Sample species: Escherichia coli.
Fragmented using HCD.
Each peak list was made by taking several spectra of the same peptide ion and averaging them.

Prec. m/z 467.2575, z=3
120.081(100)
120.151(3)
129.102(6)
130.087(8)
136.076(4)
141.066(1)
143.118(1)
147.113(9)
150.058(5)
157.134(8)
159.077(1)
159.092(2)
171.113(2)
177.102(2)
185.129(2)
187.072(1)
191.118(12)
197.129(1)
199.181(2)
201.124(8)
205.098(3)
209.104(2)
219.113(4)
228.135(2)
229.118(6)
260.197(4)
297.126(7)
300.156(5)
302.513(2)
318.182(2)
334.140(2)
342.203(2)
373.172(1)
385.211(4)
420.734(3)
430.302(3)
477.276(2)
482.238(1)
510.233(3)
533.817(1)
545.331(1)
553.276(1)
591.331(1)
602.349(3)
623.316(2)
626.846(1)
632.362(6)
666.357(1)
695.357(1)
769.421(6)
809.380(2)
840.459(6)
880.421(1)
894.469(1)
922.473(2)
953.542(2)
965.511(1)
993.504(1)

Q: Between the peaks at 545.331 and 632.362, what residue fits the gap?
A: Gap of 87.031 observed, consistent with residue mass 87.032 for serine (S).

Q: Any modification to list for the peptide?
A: None to report.

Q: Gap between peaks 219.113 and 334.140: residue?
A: Gap 115.027: aspartate (D), residue mass 115.027.

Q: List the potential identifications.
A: FADLLAHSDGLIK (prob. 0.99)

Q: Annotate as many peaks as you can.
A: immonium F 120.081 | a2 191.118 | y1 147.113 | int LA-CO 157.134 | y1-NH3 130.087 | int DL-CO 201.124 | y8 840.459 | y1-H2O 129.102 | int DL 229.118 | y7 769.421 | y6 632.362 | int ADL 300.156 | y7++ 385.211 | y2 260.197 | b2 219.113 | y4 430.302 | y8++ 420.734 | int GL 171.113 | y9 953.542 | y9++ 477.276 | int AH 209.104 | int DLL 342.203 | int LA 185.129 | b3 334.140 | int SDGL 373.172 | y11++ 591.331 | int AD 187.072 | y5 545.331 | int AD-CO 159.077 | y12++ 626.846 | int GL-CO 143.118 | y10++ 533.817